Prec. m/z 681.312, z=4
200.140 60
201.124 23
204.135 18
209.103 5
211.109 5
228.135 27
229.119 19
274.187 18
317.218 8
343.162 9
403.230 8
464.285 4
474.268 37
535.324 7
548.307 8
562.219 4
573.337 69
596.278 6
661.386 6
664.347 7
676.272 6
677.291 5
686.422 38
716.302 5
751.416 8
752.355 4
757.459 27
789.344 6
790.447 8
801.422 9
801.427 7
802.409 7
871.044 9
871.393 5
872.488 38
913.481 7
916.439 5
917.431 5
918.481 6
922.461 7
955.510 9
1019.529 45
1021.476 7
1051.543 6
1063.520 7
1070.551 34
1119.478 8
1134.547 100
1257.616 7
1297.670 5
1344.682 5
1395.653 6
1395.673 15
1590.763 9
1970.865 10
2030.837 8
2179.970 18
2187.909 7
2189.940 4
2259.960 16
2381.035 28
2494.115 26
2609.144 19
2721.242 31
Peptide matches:
1) LDLSDHAHDDAHGFQFDHEAFLGK - confident, 99%
PTMs: none
Chemical formula: C121H168N34O39
Calculated monoisotopic mass: 2721.2208 Da
Share of listed intensity explained: 24%
Organism: Danio rerio
Order not shown by the fragments: S4-H6, H8-D10, A11-H12, G13-Q15, H18-E19, G23-K24
Ions assigned: 204.135 y2, 317.218 y3, 464.285 y4, 535.324 y5, 801.427 y7, 916.439 y8, 1063.520 y9, 1395.673 y12, 1970.865 y17, 1021.476 y18^2+, 2381.035 y21, 2494.115 y22, 2609.144 y23, 229.119 b2, 752.355 b7, 1119.478 b10, 2187.909 b19, 211.109 b2-H2O, 871.393 b8-H2O, 201.124 a2

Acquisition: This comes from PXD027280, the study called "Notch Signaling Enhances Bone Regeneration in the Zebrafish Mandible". Material from Danio rerio was analysed. Sample details: material: regenerating mandible tissue. Enzymatic digestion was performed using trypsin. Mass spectrometer: Q Exactive HF. The software merged each recognised isotope cluster into one peak at charge 1.